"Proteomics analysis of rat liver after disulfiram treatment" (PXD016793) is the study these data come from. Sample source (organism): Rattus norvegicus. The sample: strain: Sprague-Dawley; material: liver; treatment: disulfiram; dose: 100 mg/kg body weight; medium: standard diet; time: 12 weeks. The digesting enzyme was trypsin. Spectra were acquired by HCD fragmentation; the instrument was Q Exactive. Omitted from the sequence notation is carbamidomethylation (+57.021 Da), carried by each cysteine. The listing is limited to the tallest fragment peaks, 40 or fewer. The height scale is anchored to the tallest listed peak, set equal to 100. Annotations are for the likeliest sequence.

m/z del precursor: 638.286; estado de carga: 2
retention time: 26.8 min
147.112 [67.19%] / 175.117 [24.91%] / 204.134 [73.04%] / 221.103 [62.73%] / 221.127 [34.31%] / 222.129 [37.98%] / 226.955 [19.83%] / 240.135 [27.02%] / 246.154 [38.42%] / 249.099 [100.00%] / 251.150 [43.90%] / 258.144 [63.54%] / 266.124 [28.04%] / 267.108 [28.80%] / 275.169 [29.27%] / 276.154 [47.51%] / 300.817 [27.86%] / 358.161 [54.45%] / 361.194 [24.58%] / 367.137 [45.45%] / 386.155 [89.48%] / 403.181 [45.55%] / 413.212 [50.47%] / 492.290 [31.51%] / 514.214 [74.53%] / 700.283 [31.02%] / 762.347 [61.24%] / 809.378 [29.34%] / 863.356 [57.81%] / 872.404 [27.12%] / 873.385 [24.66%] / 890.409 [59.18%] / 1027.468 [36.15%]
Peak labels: 147.11 y1 | 276.15 y2 | 413.21 y3 | 762.35 y5 | 890.41 y6 | 1027.47 y7 | 249.10 b2 | 386.16 b3 | 514.21 b4 | 700.28 b5 | 863.36 b6 | 258.14 y2-H2O | 872.40 y6-H2O | 873.39 y6-NH3 | 221.10 a2 | 358.16 a3 | 266.12 int(HQ) | 267.11 int(HE) | 403.18 int(HHQ)
Best hit: [Gln->pyro-Glu]-QHHQWYHEK
Assignment confidence: very strong, 99%
Competing matches: none
Mods: cyclisation to pyroglutamate on the N-terminus
Chemical formula: C59H74N18O15
Matched intensity: 67%
Bond coverage: 7 of 8
Precursor neutral mass: 1274.557 Da